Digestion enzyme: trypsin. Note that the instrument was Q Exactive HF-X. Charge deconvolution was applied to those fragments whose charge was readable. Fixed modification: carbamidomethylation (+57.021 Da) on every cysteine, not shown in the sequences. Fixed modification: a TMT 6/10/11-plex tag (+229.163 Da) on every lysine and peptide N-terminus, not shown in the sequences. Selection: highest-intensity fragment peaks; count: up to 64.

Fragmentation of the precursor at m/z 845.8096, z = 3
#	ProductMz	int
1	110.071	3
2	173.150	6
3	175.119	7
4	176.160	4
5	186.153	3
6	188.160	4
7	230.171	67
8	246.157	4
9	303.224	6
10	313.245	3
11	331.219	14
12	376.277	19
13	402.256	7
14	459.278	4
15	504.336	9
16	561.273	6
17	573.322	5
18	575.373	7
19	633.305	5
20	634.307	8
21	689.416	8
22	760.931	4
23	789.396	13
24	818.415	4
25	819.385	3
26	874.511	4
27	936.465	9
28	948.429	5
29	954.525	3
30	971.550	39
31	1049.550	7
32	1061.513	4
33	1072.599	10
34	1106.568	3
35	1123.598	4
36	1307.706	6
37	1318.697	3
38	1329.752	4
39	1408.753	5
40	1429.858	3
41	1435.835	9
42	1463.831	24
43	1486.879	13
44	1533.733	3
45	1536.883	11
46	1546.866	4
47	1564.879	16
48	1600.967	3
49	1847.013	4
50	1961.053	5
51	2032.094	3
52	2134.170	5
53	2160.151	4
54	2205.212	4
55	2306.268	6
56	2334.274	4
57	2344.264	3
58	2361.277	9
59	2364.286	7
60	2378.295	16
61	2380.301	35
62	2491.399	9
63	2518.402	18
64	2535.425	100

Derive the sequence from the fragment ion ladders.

A precursor at m/z 845.8096 with charge 3+ means a neutral mass of 2534.407 Da.

y ions, from the C-terminus, starting at water plus a proton (19.018):
y1 376.277: +357.259 = K(+229.16)
y2 504.336: +128.059 = Q
y3 575.373: +71.037 = A
y4 689.416: +114.043 = N
y 971.550: +282.134 = an unassigned stretch
y 1072.599: +101.049 = T
y 1429.858: +357.259 = K(+229.16)
y 1486.879: +57.021 = G
y 2134.170: +647.291 = an unassigned stretch
y 2205.212: +71.042 = A
From: last y ion; to: whole peptide (MH+); difference: 330.20 = T with the terminal +229.16

b ions read from the N-terminal end; the starting point is a proton (1.007):
b1 331.219: +330.212 = T with the terminal +229.16
b2 402.256: +71.037 = A
b3 459.278: +57.022 = G
b4 573.322: +114.044 = N
b6 789.396: +216.074 = a gap consistent with D + T, or E + S
b7 936.465: +147.069 = F
b8 1049.550: +113.085 = L/I
b9 1106.568: +57.018 = G
b10 1463.831: +357.263 = K(+229.16)
b11 1564.879: +101.048 = T
b 1847.013: +282.134 = an unassigned stretch
b 1961.053: +114.040 = N
b 2032.094: +71.041 = A
b 2160.151: +128.057 = Q
MH+ - H2O - last b ion: 357.25 = K(+229.16)

Combined: TAGN[gap 216.074]FLGKT[gap 282.134]NAQK. These steps give only the mass of each gap. I and L are not distinguished.

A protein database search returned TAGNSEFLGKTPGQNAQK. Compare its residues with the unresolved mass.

216.074 Da is SE, whose residues add up to 216.075.
282.134 Da is PGQ, whose residues add up to 282.133.
Total: 2534.406 Da calculated, 2534.407 Da from the precursor.

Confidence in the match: 99%
Fragment annotation: cleaved tag = 230.171 | a1 = 303.224 | b1 = 331.219 | y1 = 376.277 | b2 = 402.256 | b3 = 459.278 | y2 = 504.336 | b4 = 573.322 | y3 = 575.373 | y4 = 689.416 | b6 = 789.396 | b7 = 936.465 | y7-NH3 = 954.525 | y7 = 971.550 | b8 = 1049.550 | y8 = 1072.599 | b9 = 1106.568 | y9 = 1429.858 | a10 = 1435.835 | b10 = 1463.831 | y10 = 1486.879 | a11 = 1536.883 | b11-H2O = 1546.866 | b11 = 1564.879 | b14 = 1847.013 | b15 = 1961.053 | b16 = 2032.094 | y16 = 2134.170 | b17 = 2160.151 | y17 = 2205.212 | precursor = 2535.425